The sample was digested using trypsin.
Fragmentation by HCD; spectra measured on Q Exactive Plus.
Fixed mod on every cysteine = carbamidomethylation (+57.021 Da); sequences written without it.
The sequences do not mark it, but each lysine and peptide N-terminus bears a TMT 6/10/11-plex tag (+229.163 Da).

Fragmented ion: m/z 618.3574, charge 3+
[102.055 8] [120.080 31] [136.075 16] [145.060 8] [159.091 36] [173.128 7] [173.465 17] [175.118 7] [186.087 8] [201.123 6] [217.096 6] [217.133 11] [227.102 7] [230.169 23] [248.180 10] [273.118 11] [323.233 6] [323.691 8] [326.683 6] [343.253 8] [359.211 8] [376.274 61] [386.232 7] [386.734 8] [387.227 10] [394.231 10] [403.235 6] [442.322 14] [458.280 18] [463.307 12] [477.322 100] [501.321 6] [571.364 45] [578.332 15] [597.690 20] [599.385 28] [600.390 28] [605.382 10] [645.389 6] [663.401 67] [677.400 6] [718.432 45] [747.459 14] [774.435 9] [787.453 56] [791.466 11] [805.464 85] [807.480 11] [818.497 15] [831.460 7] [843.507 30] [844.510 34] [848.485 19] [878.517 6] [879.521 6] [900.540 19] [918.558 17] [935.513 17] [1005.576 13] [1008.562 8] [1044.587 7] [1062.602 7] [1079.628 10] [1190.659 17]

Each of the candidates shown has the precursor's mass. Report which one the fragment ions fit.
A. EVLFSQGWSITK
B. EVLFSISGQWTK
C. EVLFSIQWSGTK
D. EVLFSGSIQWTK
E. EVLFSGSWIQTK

EVLFSISGQWTK, listed as B.

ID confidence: 99%
Matched peaks:
102.06 imm. E
120.08 imm. F
145.06 internal SG
159.09 imm. W
173.13 internal SI-CO
186.09 internal GQ
201.12 internal SI
230.17 whole tag
273.12 internal SGQ
323.69 y3-NH3++
359.21 b1
376.27 y1
387.23 y4-H2O++
458.28 b2
477.32 y2
571.36 b3
645.39 y3-H2O
663.40 y3
718.43 b4
774.44 y4-NH3
787.45 b5-H2O
791.47 y4
805.46 b5
831.46 y5-NH3
848.49 y5
900.54 b6-H2O
935.51 y6
1005.58 b7
1044.59 b8-H2O
1062.60 b8
1190.66 b9